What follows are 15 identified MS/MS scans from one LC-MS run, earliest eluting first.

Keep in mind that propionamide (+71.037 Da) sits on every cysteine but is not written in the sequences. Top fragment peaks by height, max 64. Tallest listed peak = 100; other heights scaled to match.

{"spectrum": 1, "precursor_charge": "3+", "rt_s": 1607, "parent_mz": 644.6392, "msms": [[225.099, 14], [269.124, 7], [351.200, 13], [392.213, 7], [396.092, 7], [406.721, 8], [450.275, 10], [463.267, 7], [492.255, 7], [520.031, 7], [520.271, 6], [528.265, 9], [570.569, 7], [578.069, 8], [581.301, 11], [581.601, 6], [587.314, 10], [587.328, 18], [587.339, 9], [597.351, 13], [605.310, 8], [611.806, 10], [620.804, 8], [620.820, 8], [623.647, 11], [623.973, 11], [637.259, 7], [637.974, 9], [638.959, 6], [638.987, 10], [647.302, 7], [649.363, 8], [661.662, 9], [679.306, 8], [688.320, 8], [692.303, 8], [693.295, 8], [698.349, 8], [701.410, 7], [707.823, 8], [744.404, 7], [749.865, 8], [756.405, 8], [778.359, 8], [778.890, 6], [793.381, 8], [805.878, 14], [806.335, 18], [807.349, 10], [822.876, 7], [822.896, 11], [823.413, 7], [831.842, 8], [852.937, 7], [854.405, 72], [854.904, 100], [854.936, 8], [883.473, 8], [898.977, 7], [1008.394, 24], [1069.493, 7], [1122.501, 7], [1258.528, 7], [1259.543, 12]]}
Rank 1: SHPGPVVHISDNPM[Oxidation]DEGK [strong]
Molecular formula: C81H126N24O29S
Marked peaks: 854.904 [y16++ iso1] | 854.405 [y16++] | 1008.394 [y9+] | 587.328 [int. PGPVVH] | 806.335 [y7+] | 225.099 [b2+] | 805.878 [y15++] | 351.200 [int. PGPV] | 450.275 [int. PGPVV] | 611.806 [b12-H2O++] | 679.306 [y12++] | 620.804 [b12++] | 1258.528 [y11+] | 638.959 [parent-NH3+++]

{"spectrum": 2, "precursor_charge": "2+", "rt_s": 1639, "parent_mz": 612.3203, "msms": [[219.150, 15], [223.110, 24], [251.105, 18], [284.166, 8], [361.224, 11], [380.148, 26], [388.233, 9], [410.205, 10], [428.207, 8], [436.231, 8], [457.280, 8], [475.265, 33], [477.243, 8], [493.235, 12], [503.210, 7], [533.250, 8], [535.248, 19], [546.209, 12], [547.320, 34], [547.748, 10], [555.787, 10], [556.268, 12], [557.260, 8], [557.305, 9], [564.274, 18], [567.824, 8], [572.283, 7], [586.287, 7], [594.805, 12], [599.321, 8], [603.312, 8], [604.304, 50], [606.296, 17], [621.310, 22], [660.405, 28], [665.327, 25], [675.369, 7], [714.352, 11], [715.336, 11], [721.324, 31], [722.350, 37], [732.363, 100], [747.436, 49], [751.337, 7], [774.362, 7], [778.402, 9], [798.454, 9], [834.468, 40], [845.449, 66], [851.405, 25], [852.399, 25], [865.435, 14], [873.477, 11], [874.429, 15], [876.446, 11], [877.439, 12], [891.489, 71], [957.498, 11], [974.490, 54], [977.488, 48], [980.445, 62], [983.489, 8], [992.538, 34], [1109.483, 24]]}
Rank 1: SGSTGSSLSVSVR [very strong]
Molecular formula: C48H86N16O21
Marked peaks: 891.489 [y9+] | 747.436 [y7+] | 834.468 [y8+] | 547.320 [y5+] | 992.538 [y10+] | 660.405 [y6+] | 361.224 [y3+] | 873.477 [y9-H2O+] | 603.312 [parent-H2O++]

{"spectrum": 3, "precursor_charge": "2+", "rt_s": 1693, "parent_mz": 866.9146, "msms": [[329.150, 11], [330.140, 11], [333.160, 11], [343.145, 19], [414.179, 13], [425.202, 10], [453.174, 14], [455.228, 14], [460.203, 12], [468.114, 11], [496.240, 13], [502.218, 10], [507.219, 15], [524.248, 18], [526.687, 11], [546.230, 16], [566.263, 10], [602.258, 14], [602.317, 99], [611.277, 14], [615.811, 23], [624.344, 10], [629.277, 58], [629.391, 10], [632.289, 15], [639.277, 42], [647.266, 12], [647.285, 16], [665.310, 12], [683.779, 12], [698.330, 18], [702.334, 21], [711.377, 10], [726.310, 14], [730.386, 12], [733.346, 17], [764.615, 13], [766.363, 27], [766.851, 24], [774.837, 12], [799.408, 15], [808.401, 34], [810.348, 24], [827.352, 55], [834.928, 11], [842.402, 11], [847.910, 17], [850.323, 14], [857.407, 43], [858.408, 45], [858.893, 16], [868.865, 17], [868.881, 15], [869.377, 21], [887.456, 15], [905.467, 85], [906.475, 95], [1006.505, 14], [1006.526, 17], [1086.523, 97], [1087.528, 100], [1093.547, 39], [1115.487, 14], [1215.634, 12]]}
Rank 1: CSVNATPQQMPQTEK [strong]
Molecular formula: C70H117N21O26S2
Marked peaks: 1087.528 [y9+ iso1] | 602.317 [y5+] | 1086.523 [y9+] | 629.277 [b6-H2O+] | 343.145 [b3-H2O+] | 733.346 [y6+] | 546.230 [b5+] | 647.285 [b6+] | 726.310 [b7-H2O+] | 455.228 [int. TPQQ] | 333.160 [a3+]

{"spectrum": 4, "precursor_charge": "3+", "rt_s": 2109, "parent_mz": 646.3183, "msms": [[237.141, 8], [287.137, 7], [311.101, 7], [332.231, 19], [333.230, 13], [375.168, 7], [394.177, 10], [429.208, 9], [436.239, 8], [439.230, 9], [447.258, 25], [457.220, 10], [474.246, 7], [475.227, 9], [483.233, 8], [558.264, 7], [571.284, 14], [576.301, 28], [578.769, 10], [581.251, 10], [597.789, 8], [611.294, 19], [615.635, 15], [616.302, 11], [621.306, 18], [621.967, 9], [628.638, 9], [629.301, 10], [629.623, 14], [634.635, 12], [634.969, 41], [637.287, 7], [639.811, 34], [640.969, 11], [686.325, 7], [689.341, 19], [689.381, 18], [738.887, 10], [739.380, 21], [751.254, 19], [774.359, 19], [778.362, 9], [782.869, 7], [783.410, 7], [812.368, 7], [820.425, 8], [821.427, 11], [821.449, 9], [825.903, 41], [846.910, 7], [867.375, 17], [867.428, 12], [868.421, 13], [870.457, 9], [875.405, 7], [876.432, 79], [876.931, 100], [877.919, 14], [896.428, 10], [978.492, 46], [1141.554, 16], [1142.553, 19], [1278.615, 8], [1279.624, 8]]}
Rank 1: GQTCVVHYTGMLEDGKK [very strong]
Molecular formula: C82H133N23O27S2
Marked peaks: 876.931 [y15++ iso1] | 876.432 [y15++] | 978.492 [y9+] | 825.903 [y14++] | 639.811 [y11++] | 576.301 [y5+] | 447.258 [y4+] | 332.231 [y3+] | 1142.553 [y10+ iso1] | 689.341 [y12++] | 689.381 [y6+] | 1141.554 [y10+] | 571.284 [y10++] | 867.428 [y15-H2O++] | 738.887 [y13++] | 778.362 [b7-H2O+] | 439.230 [y8++] | 1279.624 [y11+ iso1] | 820.425 [y7+] | 1278.615 [y11+] | 375.168 [int. TCV] | 287.137 [b3+]

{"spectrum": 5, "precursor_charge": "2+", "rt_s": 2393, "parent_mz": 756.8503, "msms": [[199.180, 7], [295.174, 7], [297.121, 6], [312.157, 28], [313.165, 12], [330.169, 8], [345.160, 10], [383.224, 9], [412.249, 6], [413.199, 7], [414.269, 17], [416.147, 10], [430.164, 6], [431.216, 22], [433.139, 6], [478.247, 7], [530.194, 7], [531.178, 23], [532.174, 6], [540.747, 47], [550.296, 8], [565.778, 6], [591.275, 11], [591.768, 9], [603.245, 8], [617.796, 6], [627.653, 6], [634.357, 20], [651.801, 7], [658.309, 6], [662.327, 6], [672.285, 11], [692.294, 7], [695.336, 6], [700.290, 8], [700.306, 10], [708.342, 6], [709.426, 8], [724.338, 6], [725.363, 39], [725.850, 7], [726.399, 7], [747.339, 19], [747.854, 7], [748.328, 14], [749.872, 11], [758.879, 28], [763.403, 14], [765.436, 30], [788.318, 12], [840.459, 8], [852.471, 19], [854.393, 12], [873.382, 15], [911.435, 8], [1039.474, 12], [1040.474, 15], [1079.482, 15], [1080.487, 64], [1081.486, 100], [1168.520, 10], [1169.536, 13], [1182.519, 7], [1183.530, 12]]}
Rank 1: LGCEEM[Oxidation]EGYGPLK [strong]
Molecular formula: C64H101N15O23S2
Marked peaks: 634.357 [y6+] | 414.269 [y4+] | 1040.474 [y9+ iso1] | 763.403 [y7+] | 748.328 [parent-NH3++] | 1039.474 [y9+] | 1168.520 [y10+] | 345.160 [b3+] | 603.245 [b5+] | 700.290 [y12++]

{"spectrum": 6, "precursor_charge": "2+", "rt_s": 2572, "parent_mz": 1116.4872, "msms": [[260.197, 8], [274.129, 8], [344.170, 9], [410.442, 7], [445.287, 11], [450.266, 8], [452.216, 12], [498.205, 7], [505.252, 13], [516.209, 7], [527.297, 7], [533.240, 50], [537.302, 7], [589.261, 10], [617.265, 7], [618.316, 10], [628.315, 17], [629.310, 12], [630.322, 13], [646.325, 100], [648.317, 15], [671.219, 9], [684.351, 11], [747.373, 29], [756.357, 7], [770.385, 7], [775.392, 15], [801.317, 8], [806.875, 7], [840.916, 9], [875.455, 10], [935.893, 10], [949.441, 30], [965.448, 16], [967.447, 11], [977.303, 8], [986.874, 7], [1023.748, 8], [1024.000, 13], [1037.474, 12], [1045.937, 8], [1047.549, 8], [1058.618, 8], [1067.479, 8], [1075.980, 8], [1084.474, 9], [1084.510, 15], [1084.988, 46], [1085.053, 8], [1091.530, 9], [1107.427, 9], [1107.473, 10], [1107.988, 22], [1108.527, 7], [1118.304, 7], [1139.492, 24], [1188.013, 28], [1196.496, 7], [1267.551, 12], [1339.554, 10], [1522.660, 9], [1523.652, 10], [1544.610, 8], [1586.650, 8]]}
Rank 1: GM[Oxidation]SQLITM[Oxidation]ACGSCSNENALK [very strong]
Molecular formula: C87H150N26O34S4
Marked peaks: 646.325 [b6+] | 533.240 [b5+] | 949.441 [y8+] | 747.373 [b7+] | 1139.492 [b10+] | 1107.988 [parent-NH3++] | 628.315 [b6-H2O+] | 965.448 [b9+] | 775.392 [y7+] | 1267.551 [y11+] | 1107.473 [parent-H2O++] | 1523.652 [y14-CH4SO+ iso1] | 1522.660 [y14-CH4SO+] | 1586.650 [y14+] | 1544.610 [b14+] | 260.197 [y2+] | 1196.496 [b11+] | 516.209 [b5-NH3+]

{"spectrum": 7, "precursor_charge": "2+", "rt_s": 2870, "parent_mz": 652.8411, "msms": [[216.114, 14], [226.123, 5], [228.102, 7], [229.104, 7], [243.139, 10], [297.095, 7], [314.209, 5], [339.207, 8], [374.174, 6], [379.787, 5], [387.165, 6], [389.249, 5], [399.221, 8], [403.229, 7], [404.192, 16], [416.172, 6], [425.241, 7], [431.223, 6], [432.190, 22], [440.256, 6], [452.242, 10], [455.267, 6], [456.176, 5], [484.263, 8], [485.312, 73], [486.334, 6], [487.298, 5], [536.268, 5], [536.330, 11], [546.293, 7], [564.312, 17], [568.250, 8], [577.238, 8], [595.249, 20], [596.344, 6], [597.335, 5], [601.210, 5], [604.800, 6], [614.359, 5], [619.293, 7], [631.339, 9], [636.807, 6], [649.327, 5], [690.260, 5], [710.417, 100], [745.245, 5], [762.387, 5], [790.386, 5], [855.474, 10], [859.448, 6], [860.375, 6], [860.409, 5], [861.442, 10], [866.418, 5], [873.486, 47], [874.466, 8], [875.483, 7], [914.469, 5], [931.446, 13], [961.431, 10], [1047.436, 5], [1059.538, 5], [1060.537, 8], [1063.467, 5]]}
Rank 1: STGWYPQPQIK [strong]
Molecular formula: C61H89N15O17
Marked peaks: 710.417 [y6+] | 485.312 [y4+] | 873.486 [y7+] | 432.190 [b4+] | 595.249 [b5+] | 564.312 [int. PQPQI] | 404.192 [a4+] | 577.238 [b5-H2O+] | 228.102 [b3-H2O+] | 596.344 [y5-NH3+]

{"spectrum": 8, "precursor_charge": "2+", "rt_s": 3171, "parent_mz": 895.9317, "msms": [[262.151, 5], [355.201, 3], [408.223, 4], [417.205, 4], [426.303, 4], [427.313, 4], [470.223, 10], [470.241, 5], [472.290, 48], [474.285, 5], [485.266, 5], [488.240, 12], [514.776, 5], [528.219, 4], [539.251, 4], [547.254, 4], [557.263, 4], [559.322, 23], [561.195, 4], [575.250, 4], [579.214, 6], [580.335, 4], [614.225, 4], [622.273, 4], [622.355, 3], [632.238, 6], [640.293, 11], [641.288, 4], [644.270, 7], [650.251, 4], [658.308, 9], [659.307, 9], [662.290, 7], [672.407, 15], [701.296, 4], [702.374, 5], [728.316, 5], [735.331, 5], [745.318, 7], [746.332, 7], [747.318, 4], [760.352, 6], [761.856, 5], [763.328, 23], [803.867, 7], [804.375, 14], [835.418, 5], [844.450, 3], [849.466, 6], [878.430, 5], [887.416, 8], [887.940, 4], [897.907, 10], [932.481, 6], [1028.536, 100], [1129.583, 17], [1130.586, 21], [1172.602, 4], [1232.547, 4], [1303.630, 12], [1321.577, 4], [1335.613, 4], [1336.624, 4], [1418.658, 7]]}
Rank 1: ALSTDCTPSGDLSPLSR [very strong]
Molecular formula: C73H123N21O29S
Marked peaks: 1028.536 [y10+] | 472.290 [y4+] | 763.328 [b7+] | 559.322 [y5+] | 1130.586 [y11+ iso1] | 1129.583 [y11+] | 672.407 [y6+] | 1303.630 [y12+] | 488.240 [b5+] | 470.223 [b5-H2O+] | 887.416 [parent-NH3++] | 1418.658 [y13+] | 644.270 [b6-H2O+] | 662.290 [b6+] | 745.318 [b7-H2O+] | 803.867 [y15++] | 760.352 [y14++] | 735.331 [a7+] | 514.776 [y10++] | 262.151 [y2+] | 1232.547 [b12+] | 844.450 [y8+] | 355.201 [b4-H2O+]

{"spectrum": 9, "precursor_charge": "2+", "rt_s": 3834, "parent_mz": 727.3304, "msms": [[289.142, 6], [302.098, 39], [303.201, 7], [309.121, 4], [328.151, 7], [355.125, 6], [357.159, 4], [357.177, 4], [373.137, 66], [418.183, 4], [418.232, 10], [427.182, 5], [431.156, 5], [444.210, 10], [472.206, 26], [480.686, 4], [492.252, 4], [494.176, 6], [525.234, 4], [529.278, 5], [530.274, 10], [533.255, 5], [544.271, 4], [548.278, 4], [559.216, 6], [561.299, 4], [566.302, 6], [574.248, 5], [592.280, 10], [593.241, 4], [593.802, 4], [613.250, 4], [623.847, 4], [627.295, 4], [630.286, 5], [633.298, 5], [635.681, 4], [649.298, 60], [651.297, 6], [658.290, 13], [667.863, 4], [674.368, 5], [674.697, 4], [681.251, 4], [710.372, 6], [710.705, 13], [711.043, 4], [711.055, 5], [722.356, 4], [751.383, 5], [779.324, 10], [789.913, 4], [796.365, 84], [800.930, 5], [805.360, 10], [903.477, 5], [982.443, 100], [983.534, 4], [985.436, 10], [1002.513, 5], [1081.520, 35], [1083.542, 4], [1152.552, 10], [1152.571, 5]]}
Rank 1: DGEAVWFGCDVGK [very strong]
Molecular formula: C64H92N16O21S
Marked peaks: 982.443 [y8+] | 796.365 [y7+] | 373.137 [b4+] | 649.298 [y6+] | 302.098 [b3+] | 1081.520 [y9+] | 472.206 [b5+] | 658.290 [b6+] | 779.324 [y7-NH3+] | 1152.552 [y10+] | 805.360 [b7+] | 418.232 [y4+] | 444.210 [a5+] | 592.280 [y5+] | 303.201 [y3+] | 355.125 [b4-H2O+] | 494.176 [int. FGCD] | 357.177 [int. GEAV]

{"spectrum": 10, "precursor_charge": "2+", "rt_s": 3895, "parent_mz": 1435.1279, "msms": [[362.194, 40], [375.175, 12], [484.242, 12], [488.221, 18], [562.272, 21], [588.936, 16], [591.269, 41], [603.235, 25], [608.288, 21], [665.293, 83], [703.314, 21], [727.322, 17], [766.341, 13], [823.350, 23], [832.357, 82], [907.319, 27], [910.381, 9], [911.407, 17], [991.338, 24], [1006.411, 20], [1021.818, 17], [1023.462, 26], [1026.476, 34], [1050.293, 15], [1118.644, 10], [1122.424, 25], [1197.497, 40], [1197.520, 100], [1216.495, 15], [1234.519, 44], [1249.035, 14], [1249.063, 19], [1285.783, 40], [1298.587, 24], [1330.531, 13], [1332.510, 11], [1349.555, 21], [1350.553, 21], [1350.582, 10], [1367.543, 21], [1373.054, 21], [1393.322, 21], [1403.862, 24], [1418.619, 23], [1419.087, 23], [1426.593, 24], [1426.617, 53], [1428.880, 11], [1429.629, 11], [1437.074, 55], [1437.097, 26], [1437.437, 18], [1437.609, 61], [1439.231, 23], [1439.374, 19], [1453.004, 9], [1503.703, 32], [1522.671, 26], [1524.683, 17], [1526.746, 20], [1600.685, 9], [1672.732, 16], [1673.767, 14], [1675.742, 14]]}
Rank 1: TCVDVNECDLNPNICLSGTCENTK [strong]
Molecular formula: C114H189N33O45S4
Marked peaks: 1197.520 [y10+] | 665.293 [y5+] | 832.357 [b7+] | 1426.617 [parent-NH3++] | 1234.519 [b10+] | 1503.703 [y13-H2O+] | 1023.462 [y9+] | 823.350 [y7+] | 703.314 [b6+] | 1006.411 [b8+] | 488.221 [int. CVDV] | 1672.732 [b14+] | 1216.495 [b10-H2O+] | 1330.531 [b11-H2O+] | 766.341 [y6+] | 375.175 [b3+] | 910.381 [y8+]

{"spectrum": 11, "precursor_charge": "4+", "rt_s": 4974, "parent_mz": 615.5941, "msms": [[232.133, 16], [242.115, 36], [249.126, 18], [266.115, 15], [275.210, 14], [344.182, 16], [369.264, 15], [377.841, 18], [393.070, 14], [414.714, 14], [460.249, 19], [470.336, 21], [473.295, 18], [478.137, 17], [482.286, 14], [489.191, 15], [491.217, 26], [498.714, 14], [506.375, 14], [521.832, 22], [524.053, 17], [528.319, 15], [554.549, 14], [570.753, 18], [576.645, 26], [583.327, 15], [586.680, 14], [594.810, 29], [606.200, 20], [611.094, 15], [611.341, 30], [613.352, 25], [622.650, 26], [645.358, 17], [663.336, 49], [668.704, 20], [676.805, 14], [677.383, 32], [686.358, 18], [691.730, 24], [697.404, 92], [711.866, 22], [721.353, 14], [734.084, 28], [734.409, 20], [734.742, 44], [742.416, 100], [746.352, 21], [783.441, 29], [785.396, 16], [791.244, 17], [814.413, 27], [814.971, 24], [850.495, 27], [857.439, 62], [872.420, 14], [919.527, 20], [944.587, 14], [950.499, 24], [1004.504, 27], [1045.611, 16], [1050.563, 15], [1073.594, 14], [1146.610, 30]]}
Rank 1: [Acetyl]-AGAQPGVHALQLKPVCVSDSLKK [strong]
Molecular formula: C108H183N31O32S
Marked peaks: 697.404 [y19+++] | 242.115 [b3+] | 677.383 [y6+] | 611.341 [parent-NH3++++] | 1146.610 [y10+] | 850.495 [y15++] | 950.499 [y8+] | 814.971 [y14++] | 1045.611 [y19++] | 611.094 [parent-H2O++++] | 275.210 [y2+]

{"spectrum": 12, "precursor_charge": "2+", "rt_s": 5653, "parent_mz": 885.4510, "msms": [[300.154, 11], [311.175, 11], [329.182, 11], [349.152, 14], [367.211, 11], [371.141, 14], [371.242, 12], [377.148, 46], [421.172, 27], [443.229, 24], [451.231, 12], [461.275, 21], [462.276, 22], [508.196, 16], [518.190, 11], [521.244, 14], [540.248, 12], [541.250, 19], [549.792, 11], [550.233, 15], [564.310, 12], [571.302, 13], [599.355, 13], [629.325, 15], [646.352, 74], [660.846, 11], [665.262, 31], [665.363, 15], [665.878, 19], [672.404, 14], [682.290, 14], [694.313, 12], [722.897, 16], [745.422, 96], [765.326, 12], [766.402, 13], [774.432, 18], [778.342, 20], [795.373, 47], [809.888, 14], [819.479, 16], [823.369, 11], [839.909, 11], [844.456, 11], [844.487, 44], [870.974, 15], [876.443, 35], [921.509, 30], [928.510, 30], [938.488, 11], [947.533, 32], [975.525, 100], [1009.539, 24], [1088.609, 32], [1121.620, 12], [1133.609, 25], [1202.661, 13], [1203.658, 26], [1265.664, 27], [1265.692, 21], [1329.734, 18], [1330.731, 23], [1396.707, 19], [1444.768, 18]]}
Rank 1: TGFDFNIMVVGQSGLGK [very strong]
Molecular formula: C79H124N20O24S
Marked peaks: 975.525 [y10+] | 745.422 [y8+] | 646.352 [y7+] | 795.373 [b7+] | 377.148 [int. DFN] | 844.487 [y9+] | 876.443 [parent-H2O++] | 1088.609 [y11+] | 665.262 [b6-NH3+] | 421.172 [b4+] | 461.275 [y5+] | 778.342 [b7-NH3+] | 629.325 [y7-NH3+] | 550.233 [b5-H2O+] | 682.290 [b6+] | 1202.661 [y12+]

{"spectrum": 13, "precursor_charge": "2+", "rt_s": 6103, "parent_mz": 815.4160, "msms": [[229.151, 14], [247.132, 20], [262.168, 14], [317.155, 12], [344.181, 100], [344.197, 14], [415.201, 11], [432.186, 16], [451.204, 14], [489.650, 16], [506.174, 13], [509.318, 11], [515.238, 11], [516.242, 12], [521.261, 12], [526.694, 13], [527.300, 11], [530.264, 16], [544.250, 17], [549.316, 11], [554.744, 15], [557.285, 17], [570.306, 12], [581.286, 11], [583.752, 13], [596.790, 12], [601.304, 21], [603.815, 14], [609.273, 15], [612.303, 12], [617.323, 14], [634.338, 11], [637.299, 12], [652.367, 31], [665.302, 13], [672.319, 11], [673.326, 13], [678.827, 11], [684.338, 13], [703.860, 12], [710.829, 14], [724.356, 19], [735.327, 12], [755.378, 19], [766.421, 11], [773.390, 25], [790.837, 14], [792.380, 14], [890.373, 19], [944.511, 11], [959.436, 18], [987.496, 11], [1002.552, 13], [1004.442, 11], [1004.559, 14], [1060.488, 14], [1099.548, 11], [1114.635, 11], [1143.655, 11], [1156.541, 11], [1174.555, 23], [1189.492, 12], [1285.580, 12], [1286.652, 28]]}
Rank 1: LWDVSCDLLGLPID [strong]
Molecular formula: C74H116N16O23S
Marked peaks: 344.181 [y3+] | 1286.652 [b11+] | 601.304 [b5+] | 247.132 [y2+] | 890.373 [b7+] | 415.201 [b3+]

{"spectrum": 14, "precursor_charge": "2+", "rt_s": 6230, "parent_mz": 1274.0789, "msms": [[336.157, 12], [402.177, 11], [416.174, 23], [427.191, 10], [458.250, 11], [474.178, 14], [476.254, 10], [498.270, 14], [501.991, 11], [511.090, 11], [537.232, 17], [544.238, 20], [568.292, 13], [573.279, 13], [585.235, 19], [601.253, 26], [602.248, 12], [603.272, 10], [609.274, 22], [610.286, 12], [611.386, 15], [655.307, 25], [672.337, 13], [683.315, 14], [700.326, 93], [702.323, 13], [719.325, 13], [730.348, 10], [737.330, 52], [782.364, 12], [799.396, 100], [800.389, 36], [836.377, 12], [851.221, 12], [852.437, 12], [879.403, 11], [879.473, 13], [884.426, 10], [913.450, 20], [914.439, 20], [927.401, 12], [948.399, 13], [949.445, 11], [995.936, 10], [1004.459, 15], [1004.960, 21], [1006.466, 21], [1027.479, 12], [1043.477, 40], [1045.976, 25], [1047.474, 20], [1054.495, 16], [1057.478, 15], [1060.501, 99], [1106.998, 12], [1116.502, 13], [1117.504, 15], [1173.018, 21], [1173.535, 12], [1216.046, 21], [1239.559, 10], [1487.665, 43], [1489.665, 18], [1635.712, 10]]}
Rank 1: DTAQQGVVNFPYDDFIQCVMSV [strong]
Molecular formula: C112H167N27O37S2
Marked peaks: 799.396 [b8+] | 1060.501 [b10+] | 700.326 [b7+] | 737.330 [y6+] | 1487.665 [y12+] | 1043.477 [b10-NH3+] | 601.253 [b6+] | 416.174 [b4+] | 609.274 [y5+] | 913.450 [b9+] | 544.238 [b5+] | 719.325 [y6-H2O+] | 336.157 [y3+] | 782.364 [b8-NH3+]

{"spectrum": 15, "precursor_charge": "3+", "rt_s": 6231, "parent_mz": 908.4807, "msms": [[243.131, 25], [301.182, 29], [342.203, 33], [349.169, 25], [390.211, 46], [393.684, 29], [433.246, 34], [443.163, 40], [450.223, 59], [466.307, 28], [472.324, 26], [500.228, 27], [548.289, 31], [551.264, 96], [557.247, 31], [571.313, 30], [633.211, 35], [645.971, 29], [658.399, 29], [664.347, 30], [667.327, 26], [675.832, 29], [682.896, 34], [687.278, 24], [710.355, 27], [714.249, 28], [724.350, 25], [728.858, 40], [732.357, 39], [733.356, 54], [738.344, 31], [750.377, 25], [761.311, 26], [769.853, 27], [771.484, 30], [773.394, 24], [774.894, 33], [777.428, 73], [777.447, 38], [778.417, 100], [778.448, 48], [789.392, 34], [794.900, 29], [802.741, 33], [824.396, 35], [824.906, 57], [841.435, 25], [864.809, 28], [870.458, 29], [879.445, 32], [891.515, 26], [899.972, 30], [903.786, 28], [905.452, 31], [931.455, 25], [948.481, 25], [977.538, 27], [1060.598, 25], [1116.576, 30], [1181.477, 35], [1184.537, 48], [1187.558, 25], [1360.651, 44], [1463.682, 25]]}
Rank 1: VGYTPDVLTDTTAELAVSLLLTTCR [strong]
Molecular formula: C119H199N29O41S
Marked peaks: 551.264 [y4+] | 777.428 [y6+] | 732.357 [b7+] | 664.347 [y5+] | 977.538 [y8+] | 1463.682 [b14+] | 349.169 [y2+]

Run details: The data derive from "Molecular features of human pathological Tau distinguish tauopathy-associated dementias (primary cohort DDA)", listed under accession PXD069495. organism=Homo sapiens. Experimental condition: material: cerebral cortex; clinical group: Alzheimer disease; extract: sarkosyl-insoluble fraction. Digestion of the proteins employed trypsin. MS instrument: timsTOF Pro.